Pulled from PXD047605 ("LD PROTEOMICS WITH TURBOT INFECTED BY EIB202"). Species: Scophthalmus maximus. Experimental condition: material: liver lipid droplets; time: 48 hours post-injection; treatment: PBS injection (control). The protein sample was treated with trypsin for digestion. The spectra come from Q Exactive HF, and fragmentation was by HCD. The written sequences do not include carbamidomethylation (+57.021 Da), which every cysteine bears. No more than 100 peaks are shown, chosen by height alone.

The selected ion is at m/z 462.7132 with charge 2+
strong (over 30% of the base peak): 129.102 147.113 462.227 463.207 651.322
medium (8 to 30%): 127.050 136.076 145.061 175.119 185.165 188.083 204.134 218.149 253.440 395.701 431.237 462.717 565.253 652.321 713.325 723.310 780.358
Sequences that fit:
1. GSEGYQQR, fairly confident
Modified residues: none | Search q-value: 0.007 | Precursor neutral mass: 923.412 Da | Residues whose order the peaks leave open: G1-S2, G4-Y5
Peak assignments: 651.322 y5, 127.050 b2-18, 780.358 y6, 652.321 y5 isotope, 462.717 prec^2+, 431.237 y3, 136.076 imm(Y), 145.061 b2, 175.119 y1